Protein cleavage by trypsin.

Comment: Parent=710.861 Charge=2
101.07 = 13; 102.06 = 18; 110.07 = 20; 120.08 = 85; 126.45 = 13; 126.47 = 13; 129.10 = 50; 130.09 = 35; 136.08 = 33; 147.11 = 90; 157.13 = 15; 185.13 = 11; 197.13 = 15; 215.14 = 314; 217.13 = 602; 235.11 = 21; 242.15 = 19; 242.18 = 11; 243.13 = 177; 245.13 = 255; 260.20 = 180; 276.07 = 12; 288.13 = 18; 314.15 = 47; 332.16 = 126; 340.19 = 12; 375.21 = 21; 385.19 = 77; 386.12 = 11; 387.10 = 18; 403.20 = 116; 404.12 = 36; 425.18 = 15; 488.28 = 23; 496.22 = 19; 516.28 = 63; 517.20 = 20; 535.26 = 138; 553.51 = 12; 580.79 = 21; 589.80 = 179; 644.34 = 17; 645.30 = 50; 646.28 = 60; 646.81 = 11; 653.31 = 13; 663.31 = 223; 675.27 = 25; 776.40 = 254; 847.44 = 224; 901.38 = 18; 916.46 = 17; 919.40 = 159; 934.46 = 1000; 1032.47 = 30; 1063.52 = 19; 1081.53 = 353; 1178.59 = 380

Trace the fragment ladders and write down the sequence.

Precursor m/z 710.861 at 2+ works out to 1419.707 Da neutral mass.

From a start of water plus a proton (19.018), the y ions read from the C-terminal end:
y1 147.11: +128.09 = K
y2 260.20: +113.09 = L/I
y4 535.26: +275.06 = a gap that could be C(+57.02) + D
y5 663.31: +128.05 = Q
y6 776.40: +113.09 = L/I
y7 847.44: +71.04 = A
y8 934.46: +87.02 = S
y9 1081.53: +147.07 = F
y10 1178.59: +97.06 = P
End of the y ladder to MH+: 242.12 = a gap that could be E + L/I, or K + N

b series from the N-terminal end, starting value H+ (1.007):
b2 243.13: +242.12 = a gap that could be E + L/I, or K + N
b3 340.19: +97.06 = P

Partial sequence: [242.12 Da]PFSALQ[275.06 Da]LK. Read L as L or I.

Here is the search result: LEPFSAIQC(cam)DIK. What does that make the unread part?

242.12: LE, 242.127 by calculation
275.06: C(cam)D, 275.058 by calculation
The whole peptide comes to 1419.707 Da, against 1419.707 measured.

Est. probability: 0.99
Labelled peaks:
* 147.11 = y1
* 260.20 = y2
* 535.26 = y4
* 663.31 = y5
* 776.40 = y6
* 847.44 = y7
* 934.46 = y8
* 1081.53 = y9
* 1178.59 = y10
* 589.80 = y10^2
* 243.13 = b2
* 340.19 = b3
* 129.10 = y1-H2O
* 130.09 = y1-NH3
* 645.30 = y5-H2O
* 646.28 = y5-NH3
* 916.46 = y8-H2O
* 1063.52 = y9-H2O
* 580.79 = y10-H2O^2
* 215.14 = a2
* 157.13 = internal-AI-CO
* 185.13 = internal-AI
* 217.13 = internal-PF-CO
* 235.11 = internal-FS
* 242.15 = internal-IQ
* 245.13 = internal-PF
* 276.07 = internal-C(cam)D
* 314.15 = internal-PFS-H2O
* 332.16 = internal-PFS
* 403.20 = internal-PFSA
* 404.12 = internal-QC(cam)D
* 516.28 = internal-PFSAI
* 517.20 = internal-IQC(cam)D
* 644.34 = internal-PFSAIQ
* 101.07 = Imm-Q
* 102.06 = Imm-E
* 120.08 = Imm-F